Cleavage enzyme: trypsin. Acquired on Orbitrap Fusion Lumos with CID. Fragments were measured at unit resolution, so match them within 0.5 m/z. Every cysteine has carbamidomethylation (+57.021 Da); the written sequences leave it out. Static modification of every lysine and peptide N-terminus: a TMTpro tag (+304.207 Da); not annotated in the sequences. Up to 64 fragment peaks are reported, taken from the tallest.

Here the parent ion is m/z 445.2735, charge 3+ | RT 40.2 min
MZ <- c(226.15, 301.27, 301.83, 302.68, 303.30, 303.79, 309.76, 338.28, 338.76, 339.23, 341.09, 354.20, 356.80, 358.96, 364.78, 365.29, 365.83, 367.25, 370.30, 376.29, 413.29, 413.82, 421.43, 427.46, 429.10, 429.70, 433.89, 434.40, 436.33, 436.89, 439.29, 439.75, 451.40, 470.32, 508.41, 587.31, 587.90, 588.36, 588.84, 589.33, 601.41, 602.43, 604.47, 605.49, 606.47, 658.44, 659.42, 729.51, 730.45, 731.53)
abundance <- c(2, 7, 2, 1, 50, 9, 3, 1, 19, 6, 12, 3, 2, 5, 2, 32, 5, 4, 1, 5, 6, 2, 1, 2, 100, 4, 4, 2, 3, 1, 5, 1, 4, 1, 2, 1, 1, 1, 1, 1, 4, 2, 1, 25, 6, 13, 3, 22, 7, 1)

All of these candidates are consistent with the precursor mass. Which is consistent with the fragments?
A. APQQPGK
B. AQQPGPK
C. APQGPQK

It is A, APQQPGK.

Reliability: confident, 99%
Explained peaks: 303.30 -> y3++, 365.29 -> b4++, 367.25 -> y4++, 376.29 -> b1, 451.40 -> y1, 601.41 -> b3, 602.43 -> b3 13C, 605.49 -> y3, 606.47 -> y3 13C, 729.51 -> b4, 730.45 -> b4 13C